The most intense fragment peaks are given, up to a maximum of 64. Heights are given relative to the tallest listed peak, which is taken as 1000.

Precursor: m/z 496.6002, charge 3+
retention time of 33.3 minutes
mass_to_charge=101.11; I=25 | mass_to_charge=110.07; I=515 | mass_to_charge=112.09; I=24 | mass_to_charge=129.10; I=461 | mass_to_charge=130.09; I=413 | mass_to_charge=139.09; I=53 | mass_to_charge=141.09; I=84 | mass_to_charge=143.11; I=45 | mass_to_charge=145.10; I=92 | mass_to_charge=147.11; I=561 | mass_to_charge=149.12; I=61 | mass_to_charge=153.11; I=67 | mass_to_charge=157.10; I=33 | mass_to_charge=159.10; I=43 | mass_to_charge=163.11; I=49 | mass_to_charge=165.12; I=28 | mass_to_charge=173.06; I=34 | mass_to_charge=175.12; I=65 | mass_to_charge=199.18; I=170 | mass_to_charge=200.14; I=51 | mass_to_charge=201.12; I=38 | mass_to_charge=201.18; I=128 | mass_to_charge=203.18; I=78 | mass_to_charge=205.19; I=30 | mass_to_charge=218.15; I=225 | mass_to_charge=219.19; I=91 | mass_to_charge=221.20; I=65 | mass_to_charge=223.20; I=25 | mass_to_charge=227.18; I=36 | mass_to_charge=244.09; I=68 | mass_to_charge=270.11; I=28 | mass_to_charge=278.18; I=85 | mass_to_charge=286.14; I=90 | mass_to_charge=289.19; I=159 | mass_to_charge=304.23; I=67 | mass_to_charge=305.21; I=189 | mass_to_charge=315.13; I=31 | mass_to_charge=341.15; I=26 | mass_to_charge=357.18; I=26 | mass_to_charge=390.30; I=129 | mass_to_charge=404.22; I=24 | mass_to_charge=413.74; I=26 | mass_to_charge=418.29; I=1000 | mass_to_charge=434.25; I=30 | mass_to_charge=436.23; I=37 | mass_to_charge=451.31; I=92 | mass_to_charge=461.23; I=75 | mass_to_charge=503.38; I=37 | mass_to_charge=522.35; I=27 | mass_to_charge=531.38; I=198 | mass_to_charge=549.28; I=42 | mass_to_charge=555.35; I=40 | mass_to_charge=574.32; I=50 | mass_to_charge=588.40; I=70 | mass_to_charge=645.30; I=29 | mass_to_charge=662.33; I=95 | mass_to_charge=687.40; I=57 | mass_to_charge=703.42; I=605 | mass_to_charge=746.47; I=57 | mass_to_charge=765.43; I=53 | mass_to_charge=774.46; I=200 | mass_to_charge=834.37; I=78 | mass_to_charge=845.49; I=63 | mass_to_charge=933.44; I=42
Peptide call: (+304.21)-LHVD(+57.02)PENFR
Certainty: 90%
PTMs: an iTRAQ 8-plex tag on the N-terminus and carbamidomethylation on D4
Molecular formula: C59[13C]7H102N19[15N]O19
Monoisotopic mass: 1486.7835 Da
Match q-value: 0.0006
Measured neutral mass: 1486.779 Da
Stretches of unproven order: P5-E6, N7-F8
Peak labels: [(110.07, "immonium H"), (112.09, "immonium R-NH3"), (175.12, "y1"), (278.18, "b2++"), (305.21, "intact tag"), (341.15, "int(PEN)"), (390.30, "a1"), (413.74, "b4++"), (418.29, "b1"), (436.23, "y3"), (555.35, "b2"), (645.30, "y5-NH3"), (662.33, "y5"), (834.37, "y6"), (933.44, "y7")]

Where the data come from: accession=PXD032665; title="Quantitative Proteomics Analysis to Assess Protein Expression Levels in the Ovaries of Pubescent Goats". This one is from Capra hircus. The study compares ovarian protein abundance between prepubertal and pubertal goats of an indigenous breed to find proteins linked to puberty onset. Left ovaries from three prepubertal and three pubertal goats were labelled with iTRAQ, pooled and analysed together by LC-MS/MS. The sample: strain: Anhui white goat; material: ovary; itraq mix: prepubertal and pubertal ovaries. Peptides were generated by digestion with trypsin. Instrument: Q Exactive HF.